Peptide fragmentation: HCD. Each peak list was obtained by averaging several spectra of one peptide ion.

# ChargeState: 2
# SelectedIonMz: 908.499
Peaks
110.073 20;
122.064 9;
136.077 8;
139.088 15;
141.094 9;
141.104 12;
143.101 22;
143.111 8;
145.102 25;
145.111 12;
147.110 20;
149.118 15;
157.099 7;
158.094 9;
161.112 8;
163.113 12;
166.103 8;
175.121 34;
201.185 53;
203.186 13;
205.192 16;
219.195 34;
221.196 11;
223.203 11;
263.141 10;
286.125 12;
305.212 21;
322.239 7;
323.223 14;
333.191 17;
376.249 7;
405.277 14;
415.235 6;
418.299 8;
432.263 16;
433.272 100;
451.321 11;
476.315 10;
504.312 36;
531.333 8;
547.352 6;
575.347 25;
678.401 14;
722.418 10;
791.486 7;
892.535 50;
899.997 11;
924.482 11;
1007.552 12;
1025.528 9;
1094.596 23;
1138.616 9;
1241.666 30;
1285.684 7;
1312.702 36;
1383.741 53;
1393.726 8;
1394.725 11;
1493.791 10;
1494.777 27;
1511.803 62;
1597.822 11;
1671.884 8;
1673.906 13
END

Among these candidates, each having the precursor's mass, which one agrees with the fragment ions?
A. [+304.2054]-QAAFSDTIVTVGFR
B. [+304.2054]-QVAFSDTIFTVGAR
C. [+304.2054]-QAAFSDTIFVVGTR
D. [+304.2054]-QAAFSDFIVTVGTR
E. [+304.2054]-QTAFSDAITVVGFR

Choice C ([+304.2054]-QAAFSDTIFVVGTR). Tally of matched b and y ions: 17 for A, 3 for B, 20 for C, 14 for D and 8 for E.

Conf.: almost certain, 99%
Annotation: 433.27 b1, 1383.74 y13, 892.54 y8, 1312.70 y12, 504.31 b2, 175.12 y1, 1241.67 y11, 575.35 b3, 1094.60 y10, 305.21 cleaved tag, 333.19 y3, 432.26 y4, 405.28 a1, 678.40 y6, 1007.55 y9, 924.48 b6, 900.00 p-NH3²⁺, 722.42 b4, 476.32 a2, 1138.62 b8, 1025.53 b7, 158.09 y1-NH3, 531.33 y5, 157.10 internal VG, 1285.68 b9, 791.49 y7, 415.24 y4-NH3, 547.35 a3